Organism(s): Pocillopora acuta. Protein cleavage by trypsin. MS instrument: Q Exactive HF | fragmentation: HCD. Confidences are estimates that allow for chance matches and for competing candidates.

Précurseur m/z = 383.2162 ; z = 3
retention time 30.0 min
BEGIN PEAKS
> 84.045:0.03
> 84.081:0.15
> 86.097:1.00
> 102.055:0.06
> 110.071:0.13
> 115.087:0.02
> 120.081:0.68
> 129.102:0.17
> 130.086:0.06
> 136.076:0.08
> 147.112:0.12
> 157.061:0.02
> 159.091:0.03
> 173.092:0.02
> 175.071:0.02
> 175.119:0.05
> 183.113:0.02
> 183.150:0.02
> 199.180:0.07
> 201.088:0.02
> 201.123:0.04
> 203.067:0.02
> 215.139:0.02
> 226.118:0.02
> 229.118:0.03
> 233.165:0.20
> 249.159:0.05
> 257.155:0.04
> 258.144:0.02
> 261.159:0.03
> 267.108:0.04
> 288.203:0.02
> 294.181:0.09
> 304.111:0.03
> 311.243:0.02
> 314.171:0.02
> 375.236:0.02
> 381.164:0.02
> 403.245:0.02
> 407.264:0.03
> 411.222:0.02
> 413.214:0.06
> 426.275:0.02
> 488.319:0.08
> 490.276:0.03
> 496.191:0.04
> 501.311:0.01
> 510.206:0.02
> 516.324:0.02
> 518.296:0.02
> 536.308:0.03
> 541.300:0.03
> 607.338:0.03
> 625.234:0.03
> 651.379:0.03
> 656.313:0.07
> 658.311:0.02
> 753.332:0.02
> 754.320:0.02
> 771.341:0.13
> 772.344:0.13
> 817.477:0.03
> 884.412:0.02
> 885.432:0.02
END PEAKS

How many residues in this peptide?
10 residues in total.

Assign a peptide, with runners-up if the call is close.
SDKPLAEIFK
Confidence: very high, 99%

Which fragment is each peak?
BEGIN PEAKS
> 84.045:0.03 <immonium E-H2O>
> 84.081:0.15 <immonium K-NH3>
> 86.097:1.00 <immonium L/I>
> 102.055:0.06 <immonium E>
> 110.071:0.13 <unassigned>
> 115.087:0.02 <unassigned>
> 120.081:0.68 <immonium F>
> 129.102:0.17 <y1-H2O>
> 130.086:0.06 <y1-NH3>
> 136.076:0.08 <unassigned>
> 147.112:0.12 <y1>
> 157.061:0.02 <unassigned>
> 159.091:0.03 <unassigned>
> 173.092:0.02 <AE-CO internal>
> 175.071:0.02 <a2>
> 175.119:0.05 <unassigned>
> 183.113:0.02 <unassigned>
> 183.150:0.02 <unassigned>
> 199.180:0.07 <unassigned>
> 201.088:0.02 <AE internal>
> 201.123:0.04 <unassigned>
> 203.067:0.02 <b2>
> 215.139:0.02 <unassigned>
> 226.118:0.02 <unassigned>
> 229.118:0.03 <unassigned>
> 233.165:0.20 <IF-CO internal>
> 249.159:0.05 <unassigned>
> 257.155:0.04 <unassigned>
> 258.144:0.02 <unassigned>
> 261.159:0.03 <IF internal>
> 267.108:0.04 <unassigned>
> 288.203:0.02 <unassigned>
> 294.181:0.09 <y2>
> 304.111:0.03 <unassigned>
> 311.243:0.02 <unassigned>
> 314.171:0.02 <LAE internal>
> 375.236:0.02 <unassigned>
> 381.164:0.02 <unassigned>
> 403.245:0.02 <unassigned>
> 407.264:0.03 <y3>
> 411.222:0.02 <PLAE internal>
> 413.214:0.06 <unassigned>
> 426.275:0.02 <unassigned>
> 488.319:0.08 <unassigned>
> 490.276:0.03 <unassigned>
> 496.191:0.04 <unassigned>
> 501.311:0.01 <unassigned>
> 510.206:0.02 <unassigned>
> 516.324:0.02 <unassigned>
> 518.296:0.02 <y4-H2O>
> 536.308:0.03 <y4>
> 541.300:0.03 <b5>
> 607.338:0.03 <y5>
> 625.234:0.03 <unassigned>
> 651.379:0.03 <unassigned>
> 656.313:0.07 <unassigned>
> 658.311:0.02 <unassigned>
> 753.332:0.02 <unassigned>
> 754.320:0.02 <unassigned>
> 771.341:0.13 <unassigned>
> 772.344:0.13 <unassigned>
> 817.477:0.03 <y7>
> 884.412:0.02 <unassigned>
> 885.432:0.02 <unassigned>
END PEAKS

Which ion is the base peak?
The peak at m/z 86.097 belongs to immonium L/I, i.e. the immonium ion of leucine or isoleucine.

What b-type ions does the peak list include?
b2 and b5.

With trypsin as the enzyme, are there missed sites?
Zero missed sites.

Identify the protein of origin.
SGTA homodimerisation domain-containing protein (pdam_00014482, A0A3M6UZX2, Pocillopora damicornis), residues 94 to 103; the same sequence is also encoded elsewhere (other genes: 1).